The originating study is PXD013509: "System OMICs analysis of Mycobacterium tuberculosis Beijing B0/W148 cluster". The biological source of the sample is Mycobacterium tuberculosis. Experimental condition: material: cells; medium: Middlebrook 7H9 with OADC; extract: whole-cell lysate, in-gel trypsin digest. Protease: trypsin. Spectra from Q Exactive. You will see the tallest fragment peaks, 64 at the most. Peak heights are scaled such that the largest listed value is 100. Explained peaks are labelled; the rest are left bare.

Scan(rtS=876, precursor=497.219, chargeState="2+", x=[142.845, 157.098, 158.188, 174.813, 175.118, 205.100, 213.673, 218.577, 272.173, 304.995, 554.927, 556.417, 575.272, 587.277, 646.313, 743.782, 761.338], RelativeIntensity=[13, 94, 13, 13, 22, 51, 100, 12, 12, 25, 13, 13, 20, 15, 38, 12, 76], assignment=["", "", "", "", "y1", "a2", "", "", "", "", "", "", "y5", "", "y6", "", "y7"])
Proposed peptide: TMDAAEAER
Match probability: 0.99
Other contenders: none close
Chemical formula: C38H64N12O17S | Calculated mass: 992.4233 Da | Backbone bonds with an ion: 4 of 8 | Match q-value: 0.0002 | From protein: Probable enoyl-CoA hydratase EchA8 (echA8, P9WNN9) | Organism: Mycobacterium tuberculosis | Order not fixed by the main ion series: T1-M2, A5-E8